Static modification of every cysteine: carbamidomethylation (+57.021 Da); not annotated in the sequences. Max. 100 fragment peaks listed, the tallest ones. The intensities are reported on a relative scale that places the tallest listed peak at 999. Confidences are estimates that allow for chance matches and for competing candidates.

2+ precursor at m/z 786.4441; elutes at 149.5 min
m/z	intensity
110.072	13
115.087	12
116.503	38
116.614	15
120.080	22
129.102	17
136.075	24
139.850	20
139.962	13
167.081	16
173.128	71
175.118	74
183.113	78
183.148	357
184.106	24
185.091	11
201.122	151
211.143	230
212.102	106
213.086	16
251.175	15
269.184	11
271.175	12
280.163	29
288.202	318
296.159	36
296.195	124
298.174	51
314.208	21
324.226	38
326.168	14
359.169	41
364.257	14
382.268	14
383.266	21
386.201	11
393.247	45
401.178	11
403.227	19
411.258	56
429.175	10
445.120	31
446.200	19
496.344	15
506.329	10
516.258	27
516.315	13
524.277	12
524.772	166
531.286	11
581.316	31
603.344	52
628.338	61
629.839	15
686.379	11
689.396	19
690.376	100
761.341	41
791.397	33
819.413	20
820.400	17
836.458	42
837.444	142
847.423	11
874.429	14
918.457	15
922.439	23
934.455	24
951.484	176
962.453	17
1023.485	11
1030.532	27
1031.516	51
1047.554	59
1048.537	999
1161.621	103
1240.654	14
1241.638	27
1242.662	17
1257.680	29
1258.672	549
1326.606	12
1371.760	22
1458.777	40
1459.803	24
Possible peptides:
- LSLNILRAAMQGER, 0.90
Mods: none
Calculated mass: 1570.8613 Da
Precursor error: +7.8 ppm
Explained intensity: 25%
Bonds covered: 5 of 13
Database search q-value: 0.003
Taxon: Homo sapiens
Order not shown by the fragments: N4-L6, R7-E13
Fragment assignments: [(175.118, "y(1)"), (918.457, "y(8)"), (1258.672, "y(11)"), (629.839, "y(11)++"), (1371.760, "y(12)"), (686.379, "y(12)++"), (1458.777, "y(13)"), (201.122, "b(2)"), (314.208, "b(3)"), (1240.654, "y(11)-H2O"), (1241.638, "y(11)-NH3"), (183.113, "b(2)-H2O"), (296.195, "b(3)-H2O"), (690.376, "b(13)-H2O++"), (173.128, "a(2)"), (1242.662, "y(11)-NH3 iso1"), (1459.803, "y(13) iso1")]

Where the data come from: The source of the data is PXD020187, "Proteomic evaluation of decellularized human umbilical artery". Sample source (organism): Homo sapiens. The digest was prepared with trypsin. Instrument: LTQ (fragmentation by HCD).